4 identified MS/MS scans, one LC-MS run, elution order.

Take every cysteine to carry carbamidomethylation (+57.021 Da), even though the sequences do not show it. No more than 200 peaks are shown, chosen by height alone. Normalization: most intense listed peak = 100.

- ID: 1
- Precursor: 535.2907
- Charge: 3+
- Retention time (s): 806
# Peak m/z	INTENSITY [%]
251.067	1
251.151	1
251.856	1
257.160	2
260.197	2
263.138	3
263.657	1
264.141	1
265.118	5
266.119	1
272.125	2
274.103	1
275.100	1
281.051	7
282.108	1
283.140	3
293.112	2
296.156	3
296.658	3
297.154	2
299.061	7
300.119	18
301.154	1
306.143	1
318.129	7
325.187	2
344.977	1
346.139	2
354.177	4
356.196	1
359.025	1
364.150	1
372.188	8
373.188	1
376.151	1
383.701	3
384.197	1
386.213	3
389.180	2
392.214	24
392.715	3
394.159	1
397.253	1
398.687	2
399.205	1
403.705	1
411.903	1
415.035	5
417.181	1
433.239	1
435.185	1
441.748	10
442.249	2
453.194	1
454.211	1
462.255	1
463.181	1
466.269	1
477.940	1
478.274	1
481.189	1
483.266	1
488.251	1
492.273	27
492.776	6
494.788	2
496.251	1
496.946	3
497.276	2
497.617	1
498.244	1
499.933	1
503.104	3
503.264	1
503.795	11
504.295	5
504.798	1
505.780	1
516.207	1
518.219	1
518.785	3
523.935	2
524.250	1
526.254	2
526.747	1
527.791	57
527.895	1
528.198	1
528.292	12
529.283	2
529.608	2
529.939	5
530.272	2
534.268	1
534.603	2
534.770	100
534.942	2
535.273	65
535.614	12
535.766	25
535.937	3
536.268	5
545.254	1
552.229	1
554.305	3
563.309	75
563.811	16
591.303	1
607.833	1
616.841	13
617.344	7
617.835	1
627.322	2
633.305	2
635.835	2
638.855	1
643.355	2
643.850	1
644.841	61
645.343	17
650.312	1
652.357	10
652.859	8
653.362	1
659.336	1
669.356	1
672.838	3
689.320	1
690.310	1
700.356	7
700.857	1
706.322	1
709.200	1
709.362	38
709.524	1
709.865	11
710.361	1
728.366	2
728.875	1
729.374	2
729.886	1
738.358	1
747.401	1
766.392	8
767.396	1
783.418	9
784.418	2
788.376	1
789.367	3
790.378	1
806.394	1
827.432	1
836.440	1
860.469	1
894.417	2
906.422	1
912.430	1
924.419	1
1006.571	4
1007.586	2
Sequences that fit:
- DGKAPEPGALRDHLK: 0.90
Fragment assignments:
260.197  y2
283.140  b3-18
301.154  b3
354.177  b4-18
372.188  b4
373.188  b4 13C
397.253  y3
477.940  y13(3+)
478.274  y13(3+) 13C
494.788  y9-18(2+)
496.946  y14(3+)
497.276  y14(3+) 13C
503.795  y9(2+)
504.295  y9(2+) 13C
504.798  y9(2+) 13C2
529.283  precursor-18(3+)
529.608  precursor-17(3+)
607.833  y11-18(2+)
616.841  y11(2+)
617.344  y11(2+) 13C
643.355  y12-18(2+)
652.357  y12(2+)
652.859  y12(2+) 13C
653.362  y12(2+) 13C2
672.838  b13(2+)
729.374  b14(2+)
1006.571  y9
Likely also present: STEYAATVPSGRPGGR (3+), giving b3 318.129, y4 386.213, b4 481.189, b5 552.229, y8 783.418

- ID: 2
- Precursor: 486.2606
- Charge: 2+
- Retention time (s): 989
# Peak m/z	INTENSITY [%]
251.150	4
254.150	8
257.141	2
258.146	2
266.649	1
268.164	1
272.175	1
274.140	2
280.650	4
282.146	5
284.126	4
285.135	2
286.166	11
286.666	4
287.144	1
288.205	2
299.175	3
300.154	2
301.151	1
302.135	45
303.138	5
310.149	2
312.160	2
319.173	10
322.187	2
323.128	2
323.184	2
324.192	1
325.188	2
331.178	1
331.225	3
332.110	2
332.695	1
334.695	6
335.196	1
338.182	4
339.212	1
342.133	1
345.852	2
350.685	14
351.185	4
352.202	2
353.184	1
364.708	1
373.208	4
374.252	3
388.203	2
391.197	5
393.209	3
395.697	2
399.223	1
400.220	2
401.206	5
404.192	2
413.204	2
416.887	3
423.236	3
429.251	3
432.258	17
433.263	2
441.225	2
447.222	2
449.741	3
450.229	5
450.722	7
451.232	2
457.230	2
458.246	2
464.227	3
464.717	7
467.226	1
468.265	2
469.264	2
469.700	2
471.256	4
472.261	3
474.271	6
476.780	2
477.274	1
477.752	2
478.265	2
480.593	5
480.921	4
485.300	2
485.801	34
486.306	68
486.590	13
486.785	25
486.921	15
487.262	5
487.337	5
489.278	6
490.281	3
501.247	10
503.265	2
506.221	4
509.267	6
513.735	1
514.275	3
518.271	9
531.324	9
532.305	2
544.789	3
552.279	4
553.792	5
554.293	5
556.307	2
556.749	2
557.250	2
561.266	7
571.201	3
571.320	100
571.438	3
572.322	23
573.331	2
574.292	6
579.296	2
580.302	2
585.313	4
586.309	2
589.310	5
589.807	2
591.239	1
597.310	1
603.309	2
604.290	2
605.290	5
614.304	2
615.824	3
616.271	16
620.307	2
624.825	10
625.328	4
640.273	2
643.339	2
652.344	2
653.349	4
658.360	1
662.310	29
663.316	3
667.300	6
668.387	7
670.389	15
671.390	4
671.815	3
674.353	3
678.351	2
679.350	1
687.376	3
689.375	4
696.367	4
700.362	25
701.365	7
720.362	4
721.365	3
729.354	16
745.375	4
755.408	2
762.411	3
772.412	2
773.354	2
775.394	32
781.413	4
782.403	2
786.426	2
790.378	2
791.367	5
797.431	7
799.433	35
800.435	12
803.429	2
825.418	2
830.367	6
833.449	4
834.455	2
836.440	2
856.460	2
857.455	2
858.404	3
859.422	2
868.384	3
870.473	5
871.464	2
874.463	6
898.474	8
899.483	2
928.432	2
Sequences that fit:
- TAEVPGIER: 0.99
Fragment assignments:
254.150  int(VPG)
268.164  int(PGI)
274.140  a3
282.146  int(AEV-18)
284.126  b3-18
286.166  y5(2+)
286.666  y5(2+) 13C
300.154  int(AEV)
302.135  b3
303.138  b3 13C
373.208  a4
400.220  y7(2+)
401.206  b4
474.271  y4
477.752  precursor-17(2+)
554.293  y5-17
571.320  y5
572.322  y5 13C
670.389  y6
671.390  y6 13C
781.413  y7-18
782.403  y7-17
799.433  y7
800.435  y7 13C
870.473  y8

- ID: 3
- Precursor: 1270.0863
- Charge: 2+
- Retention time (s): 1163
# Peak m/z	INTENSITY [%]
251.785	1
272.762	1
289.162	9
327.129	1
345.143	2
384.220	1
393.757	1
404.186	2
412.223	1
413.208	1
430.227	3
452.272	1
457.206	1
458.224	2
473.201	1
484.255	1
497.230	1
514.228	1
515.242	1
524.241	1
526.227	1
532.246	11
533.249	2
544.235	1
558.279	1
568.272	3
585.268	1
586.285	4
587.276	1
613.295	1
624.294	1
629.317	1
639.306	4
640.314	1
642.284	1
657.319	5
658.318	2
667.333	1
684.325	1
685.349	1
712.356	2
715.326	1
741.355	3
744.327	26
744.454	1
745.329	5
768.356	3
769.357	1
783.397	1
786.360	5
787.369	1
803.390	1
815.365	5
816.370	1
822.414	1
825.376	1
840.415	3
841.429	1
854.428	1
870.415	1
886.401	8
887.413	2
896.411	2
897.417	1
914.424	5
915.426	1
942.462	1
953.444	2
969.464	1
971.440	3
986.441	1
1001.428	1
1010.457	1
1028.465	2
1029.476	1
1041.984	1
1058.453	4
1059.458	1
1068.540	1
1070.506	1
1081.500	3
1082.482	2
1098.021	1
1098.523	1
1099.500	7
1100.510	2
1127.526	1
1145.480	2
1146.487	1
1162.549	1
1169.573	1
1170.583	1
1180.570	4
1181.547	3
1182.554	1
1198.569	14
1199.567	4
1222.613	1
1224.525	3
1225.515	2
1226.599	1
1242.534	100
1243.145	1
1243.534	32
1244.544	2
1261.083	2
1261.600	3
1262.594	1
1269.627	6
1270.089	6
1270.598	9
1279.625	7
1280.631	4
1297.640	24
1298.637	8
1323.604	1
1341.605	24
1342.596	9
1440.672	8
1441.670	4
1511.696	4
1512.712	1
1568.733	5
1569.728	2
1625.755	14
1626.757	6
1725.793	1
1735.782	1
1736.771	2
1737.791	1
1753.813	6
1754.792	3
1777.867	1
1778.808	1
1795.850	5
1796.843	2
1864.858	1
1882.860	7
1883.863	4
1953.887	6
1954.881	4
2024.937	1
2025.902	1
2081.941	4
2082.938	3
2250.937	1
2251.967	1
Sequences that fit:
- AGTDIGAAEQGGAVVPSGDAAPDGADGGR: 0.99
Fragment assignments:
289.162  y3
327.129  b4-18
345.143  b4
404.186  y4
430.227  a5
458.224  b5
497.230  b6-18
515.242  b6
532.246  y6
533.249  y6 13C
568.272  b7-18
586.285  b7
639.306  b8-18
640.314  b8-18 13C
657.319  b8
658.318  b8 13C
744.327  y8
745.329  y8 13C
768.356  b9-18
769.357  b9-18 13C
786.360  b9
787.369  b9 13C
815.365  y9
816.370  y9 13C
886.401  y10
896.411  b10-18
897.417  b10-18 13C
914.424  b10
915.426  b10 13C
953.444  b11-18
971.440  b11
1001.428  y11
1010.457  b12-18
1028.465  b12
1029.476  b12 13C
1058.453  y12
1059.458  y12 13C
1081.500  b13-18
1082.482  b13-17
1098.021  y25(2+)
1098.523  y25(2+) 13C
1099.500  b13
1100.510  b13 13C
1145.480  y13
1146.487  y13 13C
1170.583  a14
1180.570  b14-18
1181.547  b14-17
1182.554  b14-17 13C
1198.569  b14
1199.567  b14 13C
1224.525  y14-18
1242.534  y14
1243.534  y14 13C
1244.544  y14 13C2
1261.083  precursor-18(2+)
1270.089  precursor(2+)
1270.598  precursor(2+) 13C
1279.625  b15-18
1280.631  b15-18 13C
1297.640  b15
1298.637  b15 13C
1323.604  y15-18
1341.605  y15
1440.672  y16
1441.670  y16 13C
1511.696  y17
1512.712  y17 13C
1568.733  y18
1569.728  y18 13C
1625.755  y19
1626.757  y19 13C
1735.782  y20-18
1736.771  y20-17
1753.813  y20
1778.808  b21-17
1795.850  b21
1796.843  b21 13C
1864.858  y21-18
1882.860  y21
1883.863  y21 13C
1953.887  y22
1954.881  y22 13C
2024.937  y23
2081.941  y24
2082.938  y24 13C

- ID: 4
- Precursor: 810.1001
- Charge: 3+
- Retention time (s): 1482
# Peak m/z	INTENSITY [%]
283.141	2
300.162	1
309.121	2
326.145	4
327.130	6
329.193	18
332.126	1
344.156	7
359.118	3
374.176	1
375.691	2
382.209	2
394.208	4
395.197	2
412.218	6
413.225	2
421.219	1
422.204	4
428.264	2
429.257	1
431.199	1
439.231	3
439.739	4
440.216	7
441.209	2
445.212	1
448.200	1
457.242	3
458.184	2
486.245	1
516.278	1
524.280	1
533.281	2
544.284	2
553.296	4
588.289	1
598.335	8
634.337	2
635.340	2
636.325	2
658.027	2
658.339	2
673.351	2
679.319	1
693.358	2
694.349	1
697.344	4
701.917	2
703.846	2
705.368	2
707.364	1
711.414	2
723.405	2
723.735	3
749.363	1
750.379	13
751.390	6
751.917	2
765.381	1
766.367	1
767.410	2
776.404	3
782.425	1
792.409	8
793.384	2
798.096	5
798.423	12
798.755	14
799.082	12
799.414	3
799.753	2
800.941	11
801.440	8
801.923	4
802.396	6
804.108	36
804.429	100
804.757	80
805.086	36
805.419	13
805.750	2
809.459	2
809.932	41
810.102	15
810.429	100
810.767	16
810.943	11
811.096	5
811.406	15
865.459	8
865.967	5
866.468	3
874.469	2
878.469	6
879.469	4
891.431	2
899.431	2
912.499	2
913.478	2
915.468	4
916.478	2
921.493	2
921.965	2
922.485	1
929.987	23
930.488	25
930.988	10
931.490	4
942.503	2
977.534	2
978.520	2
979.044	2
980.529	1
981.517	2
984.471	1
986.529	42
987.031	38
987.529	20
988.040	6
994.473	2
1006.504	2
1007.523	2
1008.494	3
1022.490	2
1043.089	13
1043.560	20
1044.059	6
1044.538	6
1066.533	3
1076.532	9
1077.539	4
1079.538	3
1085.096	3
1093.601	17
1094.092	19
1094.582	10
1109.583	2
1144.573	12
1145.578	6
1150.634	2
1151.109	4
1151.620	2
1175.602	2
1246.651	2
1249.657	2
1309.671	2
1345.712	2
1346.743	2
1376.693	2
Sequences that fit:
- QNTIIEEVRPLAADKPESYVR: 0.99
Fragment assignments:
326.145  b3-18
327.130  b3-17
344.156  b3
375.691  y6(2+)
412.218  int(ADKP)
413.225  int(ADKP) 13C
439.231  b4-18
439.739  y7(2+)
440.216  b4-17
457.242  b4
524.280  y4
533.281  b9-18(2+)
553.296  b5-17
673.351  y12(2+)
750.379  y6
767.410  b14-17(2+)
800.941  y14(2+)
801.440  y14(2+) 13C
804.108  precursor-18(3+)
804.429  precursor-17(3+)
804.757  precursor-17(3+) 13C
805.086  precursor-17(3+) 13C2
805.419  precursor-17(3+) 13C3
810.102  precursor(3+)
865.459  y15(2+)
865.967  y15(2+) 13C
866.468  y15(2+) 13C2
878.469  y7
879.469  y7 13C
929.987  y16(2+)
930.488  y16(2+) 13C
930.988  y16(2+) 13C2
931.490  y16(2+) 13C3
977.534  y17-18(2+)
986.529  y17(2+)
987.031  y17(2+) 13C
987.529  y17(2+) 13C2
1043.089  y18(2+)
1066.533  b9-17
1085.096  y19-17(2+)
1093.601  y19(2+)
1150.634  y20(2+)
1345.712  y12
1346.743  b12-18

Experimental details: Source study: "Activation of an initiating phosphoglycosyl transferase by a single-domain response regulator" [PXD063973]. Species sampled: Myxococcus xanthus DK 1622. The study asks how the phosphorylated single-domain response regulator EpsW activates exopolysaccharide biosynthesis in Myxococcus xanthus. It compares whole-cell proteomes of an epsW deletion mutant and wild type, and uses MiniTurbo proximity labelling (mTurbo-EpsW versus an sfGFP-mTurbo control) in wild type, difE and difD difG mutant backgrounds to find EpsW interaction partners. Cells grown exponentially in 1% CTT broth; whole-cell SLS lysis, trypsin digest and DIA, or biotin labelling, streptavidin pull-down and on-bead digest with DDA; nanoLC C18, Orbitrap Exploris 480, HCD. Cleavage enzyme: trypsin. Precursors were fragmented using HCD; instrument: Orbitrap Exploris 480.